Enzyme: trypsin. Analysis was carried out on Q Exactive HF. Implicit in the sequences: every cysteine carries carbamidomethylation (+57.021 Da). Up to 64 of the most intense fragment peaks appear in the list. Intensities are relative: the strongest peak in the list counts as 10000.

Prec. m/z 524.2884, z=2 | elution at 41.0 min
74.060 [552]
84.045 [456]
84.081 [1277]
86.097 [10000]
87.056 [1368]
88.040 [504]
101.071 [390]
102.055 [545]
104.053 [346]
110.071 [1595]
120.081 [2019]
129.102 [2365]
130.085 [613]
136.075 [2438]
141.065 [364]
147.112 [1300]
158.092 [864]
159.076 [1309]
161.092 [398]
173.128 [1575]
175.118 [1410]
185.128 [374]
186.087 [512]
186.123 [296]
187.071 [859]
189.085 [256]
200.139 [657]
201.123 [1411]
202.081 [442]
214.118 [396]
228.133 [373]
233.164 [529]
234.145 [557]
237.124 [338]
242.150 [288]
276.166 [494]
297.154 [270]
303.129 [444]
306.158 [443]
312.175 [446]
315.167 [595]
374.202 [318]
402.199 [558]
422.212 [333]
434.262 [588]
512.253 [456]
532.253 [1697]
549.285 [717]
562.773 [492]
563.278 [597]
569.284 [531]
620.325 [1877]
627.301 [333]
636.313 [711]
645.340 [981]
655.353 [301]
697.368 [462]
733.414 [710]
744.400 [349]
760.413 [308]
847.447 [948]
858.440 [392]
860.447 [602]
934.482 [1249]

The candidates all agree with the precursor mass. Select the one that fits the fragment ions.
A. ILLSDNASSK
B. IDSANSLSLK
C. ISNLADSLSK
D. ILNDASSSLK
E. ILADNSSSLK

Best fit: C
Matched ions (b and y): 3 for A, 2 for B, 10 for C, 3 for D and 3 for E.

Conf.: very strong, 99%
Fragment matches:
147.11	y1
234.15	y2
434.26	y4
549.29	y5
620.33	y6
733.41	y7
847.45	y8
934.48	y9
201.12	b2
315.17	b3
129.10	y1-H2O
130.09	y1-NH3
532.25	y5-NH3
297.15	b3-H2O
173.13	a2
159.08	internal-AD-CO
185.13	internal-LA
187.07	internal-AD
200.14	internal-NL-CO
202.08	internal-SN
228.13	internal-NL
84.08	immonium K-NH3
86.10	immonium L/I
87.06	immonium N
88.04	immonium D